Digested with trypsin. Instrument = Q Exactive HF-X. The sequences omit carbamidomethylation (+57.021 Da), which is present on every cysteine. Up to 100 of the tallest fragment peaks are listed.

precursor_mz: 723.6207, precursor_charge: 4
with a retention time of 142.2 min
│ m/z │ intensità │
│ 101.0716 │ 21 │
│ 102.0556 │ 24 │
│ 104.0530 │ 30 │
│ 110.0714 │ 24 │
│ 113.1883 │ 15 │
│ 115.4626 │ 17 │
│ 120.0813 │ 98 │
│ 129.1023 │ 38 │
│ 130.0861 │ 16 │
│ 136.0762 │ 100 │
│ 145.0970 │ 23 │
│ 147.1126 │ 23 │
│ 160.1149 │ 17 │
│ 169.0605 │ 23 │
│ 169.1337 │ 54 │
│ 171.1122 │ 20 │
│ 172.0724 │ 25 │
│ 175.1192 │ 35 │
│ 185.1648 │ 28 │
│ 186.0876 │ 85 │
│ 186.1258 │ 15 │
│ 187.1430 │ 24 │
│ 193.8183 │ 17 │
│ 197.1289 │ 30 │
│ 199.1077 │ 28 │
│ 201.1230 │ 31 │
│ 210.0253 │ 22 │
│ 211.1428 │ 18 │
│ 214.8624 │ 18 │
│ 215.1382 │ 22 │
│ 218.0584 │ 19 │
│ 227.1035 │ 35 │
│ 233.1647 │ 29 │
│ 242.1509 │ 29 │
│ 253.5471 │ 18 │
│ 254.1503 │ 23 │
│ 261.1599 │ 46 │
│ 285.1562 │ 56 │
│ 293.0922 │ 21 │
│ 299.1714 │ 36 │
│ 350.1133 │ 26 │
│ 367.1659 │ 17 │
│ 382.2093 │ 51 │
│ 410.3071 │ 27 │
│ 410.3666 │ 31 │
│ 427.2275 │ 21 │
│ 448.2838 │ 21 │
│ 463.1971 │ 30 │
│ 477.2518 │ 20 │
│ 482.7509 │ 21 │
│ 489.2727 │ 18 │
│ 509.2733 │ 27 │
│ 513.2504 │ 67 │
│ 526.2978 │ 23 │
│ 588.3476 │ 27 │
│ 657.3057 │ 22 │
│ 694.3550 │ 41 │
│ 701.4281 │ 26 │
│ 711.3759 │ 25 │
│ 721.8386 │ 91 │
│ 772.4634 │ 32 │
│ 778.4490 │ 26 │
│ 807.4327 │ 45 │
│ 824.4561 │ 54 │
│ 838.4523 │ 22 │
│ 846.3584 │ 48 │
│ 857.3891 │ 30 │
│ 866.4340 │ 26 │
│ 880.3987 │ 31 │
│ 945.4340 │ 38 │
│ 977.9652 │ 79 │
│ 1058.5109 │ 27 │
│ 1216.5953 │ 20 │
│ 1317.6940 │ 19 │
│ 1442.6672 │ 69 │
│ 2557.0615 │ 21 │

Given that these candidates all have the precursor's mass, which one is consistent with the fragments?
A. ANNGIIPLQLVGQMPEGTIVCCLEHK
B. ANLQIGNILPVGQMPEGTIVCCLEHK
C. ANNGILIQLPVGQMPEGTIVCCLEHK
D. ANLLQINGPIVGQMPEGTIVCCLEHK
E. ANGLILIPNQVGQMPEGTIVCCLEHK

Final answer: B, ANLQIGNILPVGQMPEGTIVCCLEHK.

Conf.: high
Fragment annotation: 721.8386: y12^2, 186.0876: b2, 977.9652: y17^2, 1442.6672: y12, 513.2504: PVGQM internal, 285.1562: IGN internal, 824.4561: b8, 382.2093: PVGQ internal, 846.3584: y6, 807.4327: b8-NH3, 694.3550: b7-NH3, 129.1023: y1-H2O, 945.4340: y7, 299.1714: b3, 104.0530: Imm-M, 509.2733: y4-NH3, 1058.5109: y8, 711.3759: b7, 110.0714: Imm-H, 102.0556: Imm-E, 526.2978: y4, 169.0605: b2-NH3, 254.1503: PVG internal, 147.1126: y1, 427.2275: b4, 101.0716: Imm-Q, 1216.5953: y10, 130.0861: y1-NH3